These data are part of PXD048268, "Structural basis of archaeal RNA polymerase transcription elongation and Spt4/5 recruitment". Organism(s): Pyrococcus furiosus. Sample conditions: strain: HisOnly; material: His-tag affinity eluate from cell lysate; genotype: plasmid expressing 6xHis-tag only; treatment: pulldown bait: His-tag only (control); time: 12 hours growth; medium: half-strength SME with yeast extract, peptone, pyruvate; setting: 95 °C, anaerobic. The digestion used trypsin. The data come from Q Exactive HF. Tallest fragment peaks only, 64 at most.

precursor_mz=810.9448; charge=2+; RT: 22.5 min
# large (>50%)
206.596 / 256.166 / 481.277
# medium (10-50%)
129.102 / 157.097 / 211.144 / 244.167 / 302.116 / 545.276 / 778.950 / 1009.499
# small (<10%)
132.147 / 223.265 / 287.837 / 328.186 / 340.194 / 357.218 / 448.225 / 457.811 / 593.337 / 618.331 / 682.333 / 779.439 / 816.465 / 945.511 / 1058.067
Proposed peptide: GVVIDKEVVHPGM[Oxidation]PK
Probability: 99%
Modifications: oxidation on M13
Molecular formula: C72H121N19O21S
Share of listed intensity explained: 65%
Source protein: Thermosome subunit (PFDSM3638_09940, A0A5C0XS07)
Residues: 218-232
Protein's organism: Pyrococcus furiosus
Observed mass: 1619.875 Da
Identified fragments: 129.102: a2, 157.097: b2, 244.167: y2, 256.166: b3, 302.116: internal PGM[Oxidation], 328.186: internal VID, 448.225: y4, 481.277: y5-CH4SO, 545.276: y5, 682.333: y6, 778.950: precursor-CH4SO^2, 945.511: y9-CH4SO, 1009.499: y9